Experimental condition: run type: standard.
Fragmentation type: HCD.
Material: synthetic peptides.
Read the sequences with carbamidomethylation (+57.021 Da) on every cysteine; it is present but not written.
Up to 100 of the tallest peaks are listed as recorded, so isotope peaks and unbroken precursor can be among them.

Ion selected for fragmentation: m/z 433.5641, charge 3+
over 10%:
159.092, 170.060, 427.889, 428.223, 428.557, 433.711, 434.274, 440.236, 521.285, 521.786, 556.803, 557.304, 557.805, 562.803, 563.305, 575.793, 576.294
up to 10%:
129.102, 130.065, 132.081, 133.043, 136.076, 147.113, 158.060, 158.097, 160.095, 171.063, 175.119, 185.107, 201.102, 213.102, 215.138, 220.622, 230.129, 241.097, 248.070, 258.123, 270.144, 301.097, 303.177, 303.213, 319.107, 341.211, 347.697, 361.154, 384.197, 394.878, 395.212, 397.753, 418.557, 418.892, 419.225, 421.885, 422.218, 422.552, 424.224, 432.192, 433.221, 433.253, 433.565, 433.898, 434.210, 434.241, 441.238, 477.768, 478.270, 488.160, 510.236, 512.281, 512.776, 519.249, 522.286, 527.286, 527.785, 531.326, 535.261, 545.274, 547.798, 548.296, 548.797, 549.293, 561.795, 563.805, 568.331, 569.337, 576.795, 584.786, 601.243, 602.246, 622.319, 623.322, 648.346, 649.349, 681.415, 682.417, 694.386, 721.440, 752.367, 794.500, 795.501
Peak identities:
y1 175.12
y2 303.18
y3 440.24
y3++ 220.62
y4 568.33
y5 681.42
y5++ 341.21
y6 794.50
y6++ 397.75
y7++ 477.77
y8++ 521.29
y9++ 556.80
b2 258.12
y8-H2O++ 512.28
y8-NH3++ 512.78
y9-H2O++ 547.80
a2 230.13
p-NH3+++ 427.89
p+++ 433.57
SC internal 248.07
ASC-H2O internal 301.10
ASC internal 319.11
SCL internal 361.15
ASCL internal 432.19
Imm-C(cam) 133.04
Imm-W 159.09
Imm-W M+1 160.10
p-NH3+++ M+1 428.22
p-NH3+++ M+2 428.56
p+++ M+1 433.90
y3 M+1 441.24
y7++ M+1 478.27
y8++ M+1 521.79
y8++ M+2 522.29
y9-H2O++ M+1 548.30
y9-H2O++ M+2 548.80
y9++ M+1 557.30
y9++ M+2 557.81
y4 M+1 569.34
y5 M+1 682.42
y6 M+1 795.50
Suggested sequence: WASCLLKHQR - 0.99
Formula: C57H91N19O14S
Theoretical neutral mass: 1297.6714 Da
Share of listed intensity explained: 70%
Bond coverage: 9 of 9